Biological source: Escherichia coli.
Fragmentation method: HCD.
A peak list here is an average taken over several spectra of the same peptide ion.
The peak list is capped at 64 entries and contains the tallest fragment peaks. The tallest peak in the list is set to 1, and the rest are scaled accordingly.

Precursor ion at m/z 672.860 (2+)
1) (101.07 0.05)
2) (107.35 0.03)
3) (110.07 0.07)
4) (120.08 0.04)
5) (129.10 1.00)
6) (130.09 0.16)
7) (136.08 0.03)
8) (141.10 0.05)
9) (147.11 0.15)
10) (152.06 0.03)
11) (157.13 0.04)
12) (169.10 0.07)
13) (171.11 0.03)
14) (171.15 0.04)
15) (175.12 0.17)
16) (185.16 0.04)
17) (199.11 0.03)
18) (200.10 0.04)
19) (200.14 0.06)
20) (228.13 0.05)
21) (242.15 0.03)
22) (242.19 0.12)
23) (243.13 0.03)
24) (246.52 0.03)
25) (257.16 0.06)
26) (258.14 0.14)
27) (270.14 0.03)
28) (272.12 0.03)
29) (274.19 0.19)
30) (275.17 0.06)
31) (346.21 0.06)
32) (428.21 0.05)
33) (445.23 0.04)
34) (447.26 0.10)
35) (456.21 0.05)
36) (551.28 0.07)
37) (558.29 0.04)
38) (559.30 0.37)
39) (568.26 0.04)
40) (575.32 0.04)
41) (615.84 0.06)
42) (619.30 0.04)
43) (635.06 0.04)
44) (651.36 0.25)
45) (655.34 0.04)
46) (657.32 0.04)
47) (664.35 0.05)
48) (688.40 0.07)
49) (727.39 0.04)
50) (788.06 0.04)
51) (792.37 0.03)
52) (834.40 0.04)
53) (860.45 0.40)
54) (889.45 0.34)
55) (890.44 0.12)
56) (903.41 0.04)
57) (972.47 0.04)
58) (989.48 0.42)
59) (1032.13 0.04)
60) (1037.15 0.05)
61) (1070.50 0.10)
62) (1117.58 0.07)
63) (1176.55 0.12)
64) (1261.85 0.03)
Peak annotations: 101.07 [imm Q]; 129.10 [y1-H2O]; 130.09 [y1-NH3]; 147.11 [y1]; 200.14 [a2]; 228.13 [b2]; 257.16 [y2-H2O]; 258.14 [y2-NH3]; 275.17 [y2]; 346.21 [y3]; 447.26 [y4]; 558.29 [y5-NH3]; 559.30 [y10²⁺]; 615.84 [y11²⁺]; 657.32 [b6]; 664.35 [parent-NH3²⁺]; 688.40 [y6]; 860.45 [y8]; 972.47 [y9-NH3]; 989.48 [y9]; 1117.58 [y10]
Proposed peptide: (carb)-ALKEGDIQTAQK
Confidence in the match: 99%
Not ruled out: none found
Mods: carbamylation on the N-terminus | Chemical formula: C56H97N17O21 | Intensity explained: 55% | Backbone bonds with an ion: 9 of 11 | Source protein: N-acetylneuraminate lyase (nanA, P0A6L4) | Location: 223-234 | Order not fixed by the main ion series: G5-D6, I7-Q8